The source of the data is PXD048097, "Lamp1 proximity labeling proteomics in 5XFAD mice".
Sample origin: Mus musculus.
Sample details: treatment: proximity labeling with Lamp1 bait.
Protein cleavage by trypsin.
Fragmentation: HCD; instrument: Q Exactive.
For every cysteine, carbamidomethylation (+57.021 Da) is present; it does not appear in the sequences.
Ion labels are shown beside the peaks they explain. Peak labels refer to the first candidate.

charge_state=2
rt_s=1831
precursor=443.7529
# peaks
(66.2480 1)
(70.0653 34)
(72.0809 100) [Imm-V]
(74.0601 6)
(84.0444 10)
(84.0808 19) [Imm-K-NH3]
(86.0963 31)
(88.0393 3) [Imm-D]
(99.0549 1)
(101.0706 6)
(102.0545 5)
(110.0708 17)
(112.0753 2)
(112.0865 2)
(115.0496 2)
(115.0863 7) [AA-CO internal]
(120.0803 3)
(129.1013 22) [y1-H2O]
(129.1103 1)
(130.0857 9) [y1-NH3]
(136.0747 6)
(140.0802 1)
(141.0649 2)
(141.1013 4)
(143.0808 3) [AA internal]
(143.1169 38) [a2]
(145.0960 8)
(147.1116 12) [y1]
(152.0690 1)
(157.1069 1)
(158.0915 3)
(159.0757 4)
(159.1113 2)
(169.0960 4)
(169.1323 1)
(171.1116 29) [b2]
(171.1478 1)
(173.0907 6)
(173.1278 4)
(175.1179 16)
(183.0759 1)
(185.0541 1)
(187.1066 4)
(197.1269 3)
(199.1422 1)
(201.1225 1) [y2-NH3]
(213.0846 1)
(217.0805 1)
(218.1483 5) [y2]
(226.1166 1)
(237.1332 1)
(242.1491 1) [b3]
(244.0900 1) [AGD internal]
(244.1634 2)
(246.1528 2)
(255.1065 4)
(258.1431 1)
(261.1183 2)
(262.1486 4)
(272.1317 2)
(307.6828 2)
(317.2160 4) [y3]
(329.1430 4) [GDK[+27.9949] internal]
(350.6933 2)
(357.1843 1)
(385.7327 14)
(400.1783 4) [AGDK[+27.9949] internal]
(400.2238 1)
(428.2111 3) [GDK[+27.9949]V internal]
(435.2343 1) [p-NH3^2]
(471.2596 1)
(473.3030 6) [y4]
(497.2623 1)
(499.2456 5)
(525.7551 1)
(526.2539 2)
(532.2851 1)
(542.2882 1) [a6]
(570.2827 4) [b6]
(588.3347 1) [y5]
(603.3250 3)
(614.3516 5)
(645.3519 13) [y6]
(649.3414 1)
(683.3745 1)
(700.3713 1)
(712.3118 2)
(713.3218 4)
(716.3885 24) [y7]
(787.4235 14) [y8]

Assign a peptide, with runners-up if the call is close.
VAAGDK[+27.9949]VAK (very likely, 90%)